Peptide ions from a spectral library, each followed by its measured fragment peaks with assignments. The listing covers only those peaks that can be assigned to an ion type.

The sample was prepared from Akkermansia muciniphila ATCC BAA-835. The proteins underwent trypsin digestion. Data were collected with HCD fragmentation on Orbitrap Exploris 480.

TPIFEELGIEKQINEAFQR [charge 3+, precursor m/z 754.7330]
1) 101.071   126 (immonium Q)
2) 102.055   99 (immonium E)
3) 120.081   202 (immonium F)
4) 171.113   401 (a2)
5) 175.119   147 (y1)
6) 183.149   287 (int(PI-CO))
7) 199.108   355 (b2)
8) 211.144   165 (int(PI))
9) 277.119   98 (int(FE))
10) 312.192   249 (b3)
11) 406.161   106 (int(FEE))
12) 450.247   99 (y3)
13) 459.264   117 (b4)
14) 521.284   228 (y4)
15) 567.308   139 (y9++)
16) 588.303   89 (b5)
17) 616.296   77 (int(PIFEE))
18) 631.827   83 (y10++)
19) 650.326   147 (y5)
20) 684.360   68 (b12-H2O++)
21) 688.373   69 (y11++)
22) 716.881   320 (y12++)
23) 721.048   161 (y18+++)
24) 721.384   243 (y18+++ isotope)
25) 729.382   69 (int(PIFEEL))
26) 749.062   72 (precursor-NH3+++)
27) 764.369   542 (y6)
28) 773.425   262 (y13++)
29) 828.941   101 (y14-H2O++)
30) 830.430   87 (b7)
31) 837.944   254 (y14++)
32) 877.453   458 (y7)
33) 887.450   86 (b8)
34) 893.466   115 (y15-H2O++)
35) 902.467   447 (y15++)
36) 967.487   147 (y16-NH3++)
37) 976.001   999 (y16++)
38) 988.484   70 (y8-NH3)
39) 1000.531   72 (b9)
40) 1005.511   464 (y8)
41) 1032.547   390 (y17++)
42) 1133.606   181 (y9)
43) 1262.647   236 (y10)
44) 1432.759   113 (y12)
Conf.: firm

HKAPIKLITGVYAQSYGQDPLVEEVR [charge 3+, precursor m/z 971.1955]
1) 110.071   392 (immonium H)
2) 136.076   95 (immonium Y)
3) 175.119   111 (y1)
4) 248.150   132 (b2-H2O)
5) 266.161   506 (b2)
6) 274.187   108 (y2)
7) 319.188   80 (b3-H2O)
8) 337.198   167 (b3)
9) 403.230   100 (y3)
10) 530.337   58 (b10++)
11) 532.272   260 (y4)
12) 547.334   63 (b5)
13) 579.871   228 (b11++)
14) 631.342   117 (y5)
15) 661.402   183 (b12++)
16) 696.923   199 (b13++)
17) 760.954   197 (b14++)
18) 788.518   54 (b7)
19) 795.462   108 (b15-H2O++)
20) 795.964   137 (b15-H2O++ isotope)
21) 804.469   207 (b15++)
22) 841.478   999 (y7)
23) 877.000   79 (b16-H2O++)
24) 885.994   94 (b16++)
25) 901.601   111 (b8)
26) 956.504   320 (y8)
27) 965.518   80 (precursor-NH3+++)
28) 978.540   66 (b18++)
29) 1036.057   141 (b19++)
30) 1084.563   150 (y9)
31) 1141.586   686 (y10)
32) 1158.736   140 (b11)
33) 1304.647   319 (y11)
34) 1321.802   73 (b12)
35) 1391.684   342 (y12)
36) 1502.715   57 (y13-NH3)
37) 1519.743   112 (y13)
38) 1590.773   95 (y14)
Conf.: firm

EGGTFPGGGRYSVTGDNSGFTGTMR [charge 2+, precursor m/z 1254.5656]
1) 175.119   103 (y1)
2) 474.198   23 (b5-H2O)
3) 565.275   26 (y5)
4) 769.364   27 (y7)
5) 856.392   25 (y8)
6) 916.429   23 (b10)
7) 970.441   486 (y9)
8) 1000.448   121 (y20-NH3++)
9) 1008.968   52 (y20++)
10) 1073.994   17 (y21-NH3++)
11) 1082.513   36 (y21++)
12) 1142.497   30 (y11)
13) 1161.534   38 (y23++)
14) 1181.024   22 (y24-H2O++)
15) 1181.549   20 (y24-NH3++)
16) 1190.043   299 (y24++)
17) 1243.544   39 (y12)
18) 1245.562   999 (precursor-H2O++)
19) 1265.582   20 (b13)
20) 1429.658   16 (y14)
21) 1538.685   282 (b16)
22) 1592.714   23 (y15)
23) 1999.894   16 (y20-NH3)
Conf.: firm

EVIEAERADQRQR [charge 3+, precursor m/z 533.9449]
1) 102.055   29 (a1)
2) 112.087   14 (immonium R-NH3)
3) 175.118   37 (y1)
4) 201.123   285 (a2)
5) 211.108   28 (b2-H2O)
6) 229.119   95 (b2)
7) 243.134   19 (int(IE))
8) 285.166   63 (y2-H2O)
9) 285.659   63 (y4-NH3++)
10) 294.172   999 (y4++)
11) 303.179   13 (y2)
12) 324.193   17 (b3-H2O)
13) 387.205   17 (y6++)
14) 456.744   17 (y7-NH3++)
15) 457.908   113 (y11+++)
16) 465.255   37 (y7++)
17) 490.929   89 (y12+++)
18) 521.263   32 (y8-NH3++)
19) 527.941   599 (precursor-H2O+++)
20) 529.776   19 (y8++)
21) 556.289   31 (y9-H2O++)
22) 556.784   98 (y9-NH3++)
23) 565.292   82 (y9++)
24) 570.309   17 (y4-NH3)
25) 587.338   34 (y4)
26) 620.810   52 (y10-H2O++)
27) 621.304   175 (y10-NH3++)
28) 629.815   221 (y10++)
29) 649.329   17 (b11++)
30) 677.351   89 (y11-H2O++)
31) 677.846   227 (y11-NH3++)
32) 686.358   433 (y11++)
33) 713.353   25 (b12++)
34) 727.381   27 (y12-NH3++)
35) 735.890   39 (y12++)
36) 898.454   16 (b8)
37) 995.477   104 (b9-H2O)
38) 1013.489   378 (b9)
Conf.: firm

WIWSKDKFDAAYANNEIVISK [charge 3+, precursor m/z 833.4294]
1) 120.081   40 (immonium F)
2) 129.102   164 (y1-H2O)
3) 130.085   32 (y1-NH3)
4) 136.076   154 (immonium Y)
5) 147.113   65 (y1)
6) 159.092   326 (immonium W)
7) 207.112   36 (int(AY-CO))
8) 216.133   47 (y2-H2O)
9) 234.145   251 (y2)
10) 235.107   33 (int(AY))
11) 272.175   999 (a2)
12) 300.170   276 (b2)
13) 347.228   190 (y3)
14) 358.134   33 (int(NNE))
15) 429.170   31 (int(ANNE))
16) 446.297   170 (y4)
17) 471.219   33 (int(NNEI))
18) 486.249   40 (b3)
19) 517.242   40 (int(WSKD))
20) 559.381   78 (y5)
21) 688.426   63 (y6)
22) 802.471   92 (y7)
23) 816.405   36 (b6)
24) 899.475   47 (y8-NH3)
25) 916.508   235 (y8)
26) 963.494   31 (y17++)
27) 987.546   300 (y9)
28) 998.504   47 (y18-NH3++)
29) 1007.010   53 (y18++)
30) 1100.066   211 (y19++)
31) 1150.611   213 (y10)
32) 1221.648   79 (y11)
33) 1292.689   47 (y12)
34) 1348.671   47 (b11)
Conf.: firm

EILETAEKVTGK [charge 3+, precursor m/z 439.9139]
1) 102.055   224 (a1)
2) 129.102   369 (y1-H2O)
3) 130.086   98 (y1-NH3)
4) 145.097   115 (int(TA-CO))
5) 147.113   170 (y1)
6) 155.082   219 (int(TA-H2O))
7) 173.092   198 (int(TA))
8) 201.087   188 (int(AE))
9) 204.134   147 (y2)
10) 215.139   990 (a2)
11) 225.123   95 (b2-H2O)
12) 243.134   386 (b2)
13) 305.182   218 (y3)
14) 359.205   105 (y10+++)
15) 366.716   184 (y7++)
16) 404.252   132 (y4)
17) 408.234   90 (y8-H2O++)
18) 417.240   892 (y8++)
19) 472.756   999 (y9-H2O++)
20) 481.761   518 (y9++)
21) 529.298   284 (y10-H2O++)
22) 532.345   198 (y5)
23) 538.303   535 (y10++)
24) 549.289   173 (b10-NH3++)
25) 643.379   73 (y6-H2O)
26) 661.388   324 (y6)
27) 732.426   329 (y7)
28) 833.472   547 (y8)
29) 944.508   68 (y9-H2O)
30) 962.515   126 (y9)
Conf.: firm